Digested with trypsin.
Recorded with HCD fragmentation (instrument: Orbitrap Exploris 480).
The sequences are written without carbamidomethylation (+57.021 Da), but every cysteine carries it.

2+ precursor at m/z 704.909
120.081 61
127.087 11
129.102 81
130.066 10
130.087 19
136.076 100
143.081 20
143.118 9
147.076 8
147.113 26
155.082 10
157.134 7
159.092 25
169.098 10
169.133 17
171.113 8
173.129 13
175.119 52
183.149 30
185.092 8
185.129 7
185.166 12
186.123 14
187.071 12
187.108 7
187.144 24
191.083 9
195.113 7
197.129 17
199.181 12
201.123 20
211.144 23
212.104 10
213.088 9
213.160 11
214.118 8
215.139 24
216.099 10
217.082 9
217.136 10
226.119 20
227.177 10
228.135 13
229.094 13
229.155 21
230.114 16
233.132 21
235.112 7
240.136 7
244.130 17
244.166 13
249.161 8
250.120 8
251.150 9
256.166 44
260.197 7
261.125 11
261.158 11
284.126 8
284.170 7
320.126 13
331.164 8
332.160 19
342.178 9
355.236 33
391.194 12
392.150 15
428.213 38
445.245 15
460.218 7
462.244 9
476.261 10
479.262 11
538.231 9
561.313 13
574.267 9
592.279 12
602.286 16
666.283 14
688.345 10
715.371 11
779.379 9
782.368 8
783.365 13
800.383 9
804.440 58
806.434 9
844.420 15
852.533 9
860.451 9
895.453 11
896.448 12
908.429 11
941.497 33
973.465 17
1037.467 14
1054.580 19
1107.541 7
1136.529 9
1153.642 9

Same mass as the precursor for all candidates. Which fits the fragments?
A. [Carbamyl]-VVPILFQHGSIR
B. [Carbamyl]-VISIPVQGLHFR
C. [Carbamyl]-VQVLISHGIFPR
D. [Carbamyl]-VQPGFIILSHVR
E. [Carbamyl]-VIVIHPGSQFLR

The answer is E, [Carbamyl]-VIVIHPGSQFLR.

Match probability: 0.85
Peak assignments: 175.119 (y1 +R), 804.440 (y7), 941.497 (y8 +H), 1054.580 (y9 +I), 1153.642 (y10 +V), 143.081 (b1 +[Carbamyl]-V), 256.166 (b2 +I), 355.236 (b3 +V), 561.313 (b10^2), 462.244 (y8-H2O^2), 479.262 (b9-NH3^2), 120.081 (F immonium)